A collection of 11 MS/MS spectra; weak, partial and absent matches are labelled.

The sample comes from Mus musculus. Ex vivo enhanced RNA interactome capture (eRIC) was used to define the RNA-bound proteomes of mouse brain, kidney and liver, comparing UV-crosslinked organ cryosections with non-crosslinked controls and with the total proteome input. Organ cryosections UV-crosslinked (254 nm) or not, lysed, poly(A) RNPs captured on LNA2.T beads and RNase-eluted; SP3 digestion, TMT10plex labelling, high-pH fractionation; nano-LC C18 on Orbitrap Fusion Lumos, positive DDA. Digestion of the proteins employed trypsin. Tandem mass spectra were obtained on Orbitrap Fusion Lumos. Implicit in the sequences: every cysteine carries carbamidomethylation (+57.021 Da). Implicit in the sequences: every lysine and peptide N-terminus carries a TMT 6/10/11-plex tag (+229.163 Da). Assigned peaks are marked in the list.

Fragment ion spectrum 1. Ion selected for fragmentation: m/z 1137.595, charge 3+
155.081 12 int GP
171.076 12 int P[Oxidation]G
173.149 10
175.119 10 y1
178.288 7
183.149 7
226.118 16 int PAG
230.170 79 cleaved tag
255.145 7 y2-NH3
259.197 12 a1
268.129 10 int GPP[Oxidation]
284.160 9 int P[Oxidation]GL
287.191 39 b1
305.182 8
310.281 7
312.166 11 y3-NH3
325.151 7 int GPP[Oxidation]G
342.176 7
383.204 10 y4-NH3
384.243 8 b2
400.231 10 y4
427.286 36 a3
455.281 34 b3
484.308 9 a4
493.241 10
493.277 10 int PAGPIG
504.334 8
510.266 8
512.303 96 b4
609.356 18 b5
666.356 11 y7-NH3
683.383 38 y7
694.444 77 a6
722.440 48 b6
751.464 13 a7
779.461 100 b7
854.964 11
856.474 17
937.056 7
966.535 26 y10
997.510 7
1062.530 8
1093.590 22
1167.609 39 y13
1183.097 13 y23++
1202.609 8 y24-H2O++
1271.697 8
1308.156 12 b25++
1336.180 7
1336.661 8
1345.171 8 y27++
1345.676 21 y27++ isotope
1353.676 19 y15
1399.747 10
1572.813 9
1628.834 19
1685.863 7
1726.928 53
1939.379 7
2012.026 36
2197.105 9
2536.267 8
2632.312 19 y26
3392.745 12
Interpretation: GPAGPIGPP[Oxidation]GP[Oxidation]AGQP[Oxidation]GDKGEGGSP[Oxidation]GLP[Oxidation]GIAGPR
Match confidence: 45%
Next best: GPAGPIGP[Oxidation]P[Oxidation]GPAGQP[Oxidation]GDKGEGGSP[Oxidation]GLP[Oxidation]GIAGPR, probability 5%
The peaks do not settle the modification site.
Measured neutral mass: 3409.763 Da

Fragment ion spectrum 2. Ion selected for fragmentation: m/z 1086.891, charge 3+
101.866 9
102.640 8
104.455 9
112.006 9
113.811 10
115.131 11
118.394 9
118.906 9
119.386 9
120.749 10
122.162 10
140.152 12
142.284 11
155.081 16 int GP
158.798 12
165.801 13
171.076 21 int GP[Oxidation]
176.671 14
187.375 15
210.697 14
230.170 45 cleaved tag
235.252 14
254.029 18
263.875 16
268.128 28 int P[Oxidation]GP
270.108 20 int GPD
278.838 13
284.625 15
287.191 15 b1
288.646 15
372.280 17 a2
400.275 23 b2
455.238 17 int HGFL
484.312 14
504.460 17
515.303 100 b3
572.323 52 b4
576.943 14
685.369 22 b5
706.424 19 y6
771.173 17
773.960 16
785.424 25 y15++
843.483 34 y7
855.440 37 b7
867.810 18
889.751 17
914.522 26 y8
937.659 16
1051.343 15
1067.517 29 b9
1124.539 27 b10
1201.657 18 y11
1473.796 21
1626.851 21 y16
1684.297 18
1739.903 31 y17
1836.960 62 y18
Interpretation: GLDGP[Oxidation]P[Oxidation]GPDGLQGPP[Oxidation]GPP[Oxidation]GTTSVAHGFLITR
Match confidence: 70%
Next best: none
Measured neutral mass: 3257.651 Da

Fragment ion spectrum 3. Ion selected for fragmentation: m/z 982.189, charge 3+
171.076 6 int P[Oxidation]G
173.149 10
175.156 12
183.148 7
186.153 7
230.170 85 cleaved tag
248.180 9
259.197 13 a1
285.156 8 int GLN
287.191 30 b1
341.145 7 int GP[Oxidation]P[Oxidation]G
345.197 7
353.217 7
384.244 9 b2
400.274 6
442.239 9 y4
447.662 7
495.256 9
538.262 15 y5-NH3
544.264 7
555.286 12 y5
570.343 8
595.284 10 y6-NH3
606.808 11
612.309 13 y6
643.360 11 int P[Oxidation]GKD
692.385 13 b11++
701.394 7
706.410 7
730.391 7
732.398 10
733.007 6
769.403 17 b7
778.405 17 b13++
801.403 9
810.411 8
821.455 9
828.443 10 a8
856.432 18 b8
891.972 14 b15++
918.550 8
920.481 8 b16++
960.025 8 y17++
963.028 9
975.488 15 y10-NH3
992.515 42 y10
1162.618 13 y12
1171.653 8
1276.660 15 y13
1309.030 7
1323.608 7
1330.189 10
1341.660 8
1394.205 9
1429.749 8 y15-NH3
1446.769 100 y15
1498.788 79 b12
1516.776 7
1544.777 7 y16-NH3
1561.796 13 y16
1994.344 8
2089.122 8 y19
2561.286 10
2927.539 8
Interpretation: GPP[Oxidation]GSAGSP[Oxidation]GKDGLNGLP[Oxidation]GPIGP[Oxidation]P[Oxidation]GPR
Match confidence: 60%
Next best: none
Measured neutral mass: 2943.545 Da

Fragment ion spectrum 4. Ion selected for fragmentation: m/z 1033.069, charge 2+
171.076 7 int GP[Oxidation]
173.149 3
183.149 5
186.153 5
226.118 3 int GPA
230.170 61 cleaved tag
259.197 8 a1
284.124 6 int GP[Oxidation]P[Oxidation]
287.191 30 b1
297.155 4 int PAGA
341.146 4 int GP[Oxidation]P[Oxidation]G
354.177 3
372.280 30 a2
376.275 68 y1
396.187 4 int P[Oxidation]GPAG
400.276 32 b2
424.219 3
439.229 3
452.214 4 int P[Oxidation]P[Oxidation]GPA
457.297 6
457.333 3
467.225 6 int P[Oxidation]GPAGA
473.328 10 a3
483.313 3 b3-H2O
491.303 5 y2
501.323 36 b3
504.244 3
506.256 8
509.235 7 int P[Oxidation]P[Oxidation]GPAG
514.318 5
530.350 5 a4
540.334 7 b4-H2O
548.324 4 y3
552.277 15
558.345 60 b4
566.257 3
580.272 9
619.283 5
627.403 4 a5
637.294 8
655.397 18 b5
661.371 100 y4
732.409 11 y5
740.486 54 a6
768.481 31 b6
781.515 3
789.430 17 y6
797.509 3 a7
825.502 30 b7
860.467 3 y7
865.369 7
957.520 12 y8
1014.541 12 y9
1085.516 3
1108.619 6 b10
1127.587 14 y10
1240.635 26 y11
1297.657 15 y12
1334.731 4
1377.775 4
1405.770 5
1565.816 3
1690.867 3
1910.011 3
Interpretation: GLTGPIGP[Oxidation]P[Oxidation]GPAGAP[Oxidation]GDK
Match confidence: 90%
Next best: none
Calculated mass: 2064.1257 Da; Explained intensity: 86%; Bonds covered: 17 of 17; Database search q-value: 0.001; Measured neutral mass: 2064.123 Da; Residues the ladder does not order: none

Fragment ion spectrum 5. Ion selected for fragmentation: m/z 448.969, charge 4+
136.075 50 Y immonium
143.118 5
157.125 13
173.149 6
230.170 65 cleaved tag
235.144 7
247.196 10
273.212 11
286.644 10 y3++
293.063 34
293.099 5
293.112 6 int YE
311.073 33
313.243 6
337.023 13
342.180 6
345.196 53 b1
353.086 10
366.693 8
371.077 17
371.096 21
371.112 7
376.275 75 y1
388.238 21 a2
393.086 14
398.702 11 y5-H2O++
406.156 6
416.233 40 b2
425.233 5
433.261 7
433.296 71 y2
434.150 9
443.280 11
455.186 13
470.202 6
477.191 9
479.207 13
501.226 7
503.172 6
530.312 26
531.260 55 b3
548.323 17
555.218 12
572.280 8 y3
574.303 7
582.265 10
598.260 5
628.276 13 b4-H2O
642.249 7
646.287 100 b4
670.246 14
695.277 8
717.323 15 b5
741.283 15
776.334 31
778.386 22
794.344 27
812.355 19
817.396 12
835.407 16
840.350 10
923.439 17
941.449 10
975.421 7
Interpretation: DADDAVYELDGK, carrying an aluminium ion in place of three protons (+23.958 Da) at an undetermined site
Match confidence: 90%
Next best: none
Measured neutral mass: 1791.847 Da

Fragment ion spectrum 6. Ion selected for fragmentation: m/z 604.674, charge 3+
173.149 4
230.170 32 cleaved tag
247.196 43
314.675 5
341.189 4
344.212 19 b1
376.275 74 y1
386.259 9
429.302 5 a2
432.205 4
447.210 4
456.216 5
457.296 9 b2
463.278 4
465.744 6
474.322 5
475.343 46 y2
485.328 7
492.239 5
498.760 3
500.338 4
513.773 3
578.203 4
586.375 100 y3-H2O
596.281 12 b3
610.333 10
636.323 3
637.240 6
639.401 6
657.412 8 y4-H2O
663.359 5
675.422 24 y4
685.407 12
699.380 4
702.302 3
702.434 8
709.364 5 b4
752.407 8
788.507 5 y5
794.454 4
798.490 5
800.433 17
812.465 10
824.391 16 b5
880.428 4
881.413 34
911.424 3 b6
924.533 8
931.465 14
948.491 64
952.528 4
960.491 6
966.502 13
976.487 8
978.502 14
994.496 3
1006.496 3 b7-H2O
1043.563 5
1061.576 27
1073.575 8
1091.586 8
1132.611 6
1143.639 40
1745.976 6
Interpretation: NLDLDSIIAEVK, carrying an aluminium ion in place of three protons (+23.958 Da) at an undetermined site
Match confidence: 90%
Next best: none
Measured neutral mass: 1811.000 Da

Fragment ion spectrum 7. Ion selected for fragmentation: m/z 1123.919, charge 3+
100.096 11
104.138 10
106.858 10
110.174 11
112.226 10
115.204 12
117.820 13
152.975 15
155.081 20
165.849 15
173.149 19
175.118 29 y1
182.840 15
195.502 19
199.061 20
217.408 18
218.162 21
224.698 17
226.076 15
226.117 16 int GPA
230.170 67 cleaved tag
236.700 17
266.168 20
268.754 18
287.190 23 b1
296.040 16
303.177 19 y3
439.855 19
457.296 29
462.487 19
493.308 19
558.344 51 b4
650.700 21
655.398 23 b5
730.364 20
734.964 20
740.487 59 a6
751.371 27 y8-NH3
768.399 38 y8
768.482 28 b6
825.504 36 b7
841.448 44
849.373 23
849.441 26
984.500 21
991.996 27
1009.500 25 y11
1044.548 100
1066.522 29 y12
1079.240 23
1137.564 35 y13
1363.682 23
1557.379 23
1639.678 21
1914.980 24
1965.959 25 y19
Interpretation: GLTGPIGP[Oxidation]P[Oxidation]GPAGAP[Oxidation]GDKGEAGPSGPP[Oxidation]GPTGAR
Match confidence: 15%
Next best: GLTGPIGPP[Oxidation]GP[Oxidation]AGAP[Oxidation]GDKGEAGPSGPP[Oxidation]GPTGAR, probability 15%
The peaks do not settle the modification site.
Measured neutral mass: 3368.735 Da

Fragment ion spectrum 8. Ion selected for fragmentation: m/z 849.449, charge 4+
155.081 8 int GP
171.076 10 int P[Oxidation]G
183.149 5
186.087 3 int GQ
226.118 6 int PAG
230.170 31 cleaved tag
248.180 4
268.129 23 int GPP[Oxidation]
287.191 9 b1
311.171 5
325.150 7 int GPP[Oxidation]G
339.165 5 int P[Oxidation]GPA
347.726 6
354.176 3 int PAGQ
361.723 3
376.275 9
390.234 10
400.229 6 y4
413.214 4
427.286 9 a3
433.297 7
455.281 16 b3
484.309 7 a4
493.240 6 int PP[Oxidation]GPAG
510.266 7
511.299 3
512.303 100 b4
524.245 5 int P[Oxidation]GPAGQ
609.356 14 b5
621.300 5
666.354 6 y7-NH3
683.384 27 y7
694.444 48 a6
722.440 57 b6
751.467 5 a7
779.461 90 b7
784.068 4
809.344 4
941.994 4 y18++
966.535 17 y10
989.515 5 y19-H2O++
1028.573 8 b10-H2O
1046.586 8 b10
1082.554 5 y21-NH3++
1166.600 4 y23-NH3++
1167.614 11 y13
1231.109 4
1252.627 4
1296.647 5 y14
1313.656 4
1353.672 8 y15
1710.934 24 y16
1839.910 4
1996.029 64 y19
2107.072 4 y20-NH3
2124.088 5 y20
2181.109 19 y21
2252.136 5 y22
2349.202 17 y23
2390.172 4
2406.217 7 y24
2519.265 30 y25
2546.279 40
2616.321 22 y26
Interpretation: GPAGPIGPP[Oxidation]GPAGQP[Oxidation]GDKGEGGSP[Oxidation]GLP[Oxidation]GIAGPR
Match confidence: 70%
Next best: none
Measured neutral mass: 3393.767 Da

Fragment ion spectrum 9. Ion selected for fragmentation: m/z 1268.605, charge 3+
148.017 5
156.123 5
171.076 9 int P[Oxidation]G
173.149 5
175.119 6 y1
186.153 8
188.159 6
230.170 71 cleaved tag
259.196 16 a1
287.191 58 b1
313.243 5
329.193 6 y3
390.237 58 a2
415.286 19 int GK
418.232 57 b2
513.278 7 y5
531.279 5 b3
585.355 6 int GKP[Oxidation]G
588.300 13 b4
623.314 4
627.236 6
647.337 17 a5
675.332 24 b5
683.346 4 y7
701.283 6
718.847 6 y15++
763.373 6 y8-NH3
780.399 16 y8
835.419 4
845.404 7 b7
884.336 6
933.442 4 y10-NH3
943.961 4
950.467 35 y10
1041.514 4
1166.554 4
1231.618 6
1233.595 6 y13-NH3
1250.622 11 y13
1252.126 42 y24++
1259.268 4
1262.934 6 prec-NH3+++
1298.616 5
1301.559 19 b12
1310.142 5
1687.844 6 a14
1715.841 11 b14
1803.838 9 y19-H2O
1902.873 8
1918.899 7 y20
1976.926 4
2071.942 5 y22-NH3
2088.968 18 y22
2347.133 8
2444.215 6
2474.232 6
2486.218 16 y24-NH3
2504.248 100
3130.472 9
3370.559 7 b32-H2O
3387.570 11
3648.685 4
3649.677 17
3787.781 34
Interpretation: GMP[Oxidation]GSP[Oxidation]GGP[Oxidation]GNDGKP[Oxidation]GPP[Oxidation]GSQGESGRP[Oxidation]GPP[Oxidation]GPSGPR
Match confidence: 40%
Next best: none
Measured neutral mass: 3802.793 Da

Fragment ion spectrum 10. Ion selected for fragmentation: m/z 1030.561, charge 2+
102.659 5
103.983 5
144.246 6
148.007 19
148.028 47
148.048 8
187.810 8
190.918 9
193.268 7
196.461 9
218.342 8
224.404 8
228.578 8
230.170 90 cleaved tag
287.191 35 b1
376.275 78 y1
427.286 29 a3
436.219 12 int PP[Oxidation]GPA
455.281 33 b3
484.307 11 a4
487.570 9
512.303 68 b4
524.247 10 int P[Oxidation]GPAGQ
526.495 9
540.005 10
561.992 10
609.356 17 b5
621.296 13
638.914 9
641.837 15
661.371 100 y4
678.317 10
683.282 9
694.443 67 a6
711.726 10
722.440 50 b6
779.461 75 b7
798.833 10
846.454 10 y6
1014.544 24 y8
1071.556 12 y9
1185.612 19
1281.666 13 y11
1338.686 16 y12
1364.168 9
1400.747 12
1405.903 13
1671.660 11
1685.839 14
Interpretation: GPAGPIGPP[Oxidation]GPAGQP[Oxidation]GDK
Match confidence: 70%
Next best: none
Measured neutral mass: 2059.107 Da

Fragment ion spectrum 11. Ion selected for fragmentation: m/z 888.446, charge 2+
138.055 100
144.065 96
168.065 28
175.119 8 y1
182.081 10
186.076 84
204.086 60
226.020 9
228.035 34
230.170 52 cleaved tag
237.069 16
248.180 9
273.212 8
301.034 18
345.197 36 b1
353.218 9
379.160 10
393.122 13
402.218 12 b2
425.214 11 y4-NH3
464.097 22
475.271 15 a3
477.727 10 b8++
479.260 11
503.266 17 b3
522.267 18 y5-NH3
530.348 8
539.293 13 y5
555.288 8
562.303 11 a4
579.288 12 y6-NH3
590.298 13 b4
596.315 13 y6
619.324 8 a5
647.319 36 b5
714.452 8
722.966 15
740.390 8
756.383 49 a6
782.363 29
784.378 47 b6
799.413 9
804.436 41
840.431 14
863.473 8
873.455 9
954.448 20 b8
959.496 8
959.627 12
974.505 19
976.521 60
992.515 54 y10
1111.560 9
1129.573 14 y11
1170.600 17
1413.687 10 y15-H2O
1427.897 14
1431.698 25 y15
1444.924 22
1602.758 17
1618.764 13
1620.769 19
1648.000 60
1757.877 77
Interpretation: DGTSGHP[Oxidation]GP[Oxidation]IGPP[Oxidation]GPR
Match confidence: 70%
Next best: none
Measured neutral mass: 1774.877 Da